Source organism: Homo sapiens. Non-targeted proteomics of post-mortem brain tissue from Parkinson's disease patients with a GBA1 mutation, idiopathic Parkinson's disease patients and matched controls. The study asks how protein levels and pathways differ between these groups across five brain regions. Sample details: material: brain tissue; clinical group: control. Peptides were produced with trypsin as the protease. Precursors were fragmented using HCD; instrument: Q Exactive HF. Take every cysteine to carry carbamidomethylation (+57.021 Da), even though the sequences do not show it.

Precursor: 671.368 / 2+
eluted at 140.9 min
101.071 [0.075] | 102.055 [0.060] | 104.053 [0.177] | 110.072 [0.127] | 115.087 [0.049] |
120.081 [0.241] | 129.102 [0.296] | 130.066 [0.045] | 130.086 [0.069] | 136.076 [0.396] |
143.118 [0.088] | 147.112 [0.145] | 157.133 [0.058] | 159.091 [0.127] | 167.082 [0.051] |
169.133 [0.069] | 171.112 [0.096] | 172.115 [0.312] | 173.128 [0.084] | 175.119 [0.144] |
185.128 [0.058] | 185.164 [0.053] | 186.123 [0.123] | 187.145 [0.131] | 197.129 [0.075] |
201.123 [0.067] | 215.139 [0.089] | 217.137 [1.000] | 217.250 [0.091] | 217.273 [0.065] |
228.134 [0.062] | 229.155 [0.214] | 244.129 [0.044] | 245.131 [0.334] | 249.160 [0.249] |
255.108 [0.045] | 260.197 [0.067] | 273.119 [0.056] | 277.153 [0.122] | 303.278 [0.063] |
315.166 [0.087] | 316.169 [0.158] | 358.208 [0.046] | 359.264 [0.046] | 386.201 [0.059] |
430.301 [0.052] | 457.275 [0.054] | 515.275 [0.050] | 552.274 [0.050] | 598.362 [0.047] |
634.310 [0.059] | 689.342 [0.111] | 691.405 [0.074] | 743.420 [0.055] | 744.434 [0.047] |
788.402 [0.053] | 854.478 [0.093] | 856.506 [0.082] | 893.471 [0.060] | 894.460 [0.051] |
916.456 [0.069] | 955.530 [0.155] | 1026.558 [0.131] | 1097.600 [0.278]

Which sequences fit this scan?
MIAATYNFAVLK (confident)

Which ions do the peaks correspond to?
- 104.053: immonium M
- 120.081: immonium F
- 129.102: y1-H2O
- 130.086: y1-NH3
- 136.076: immonium Y
- 143.118: internal AV-CO
- 147.112: y1
- 157.133: internal IA-CO
- 171.112: internal AV
- 185.128: internal IA
- 217.137: a2
- 244.129: internal AAT
- 245.131: b2
- 260.197: y2
- 316.169: b3
- 359.264: y3
- 430.301: y4
- 691.405: y6
- 854.478: y7
- 955.530: y8
- 1026.558: y9
- 1097.600: y10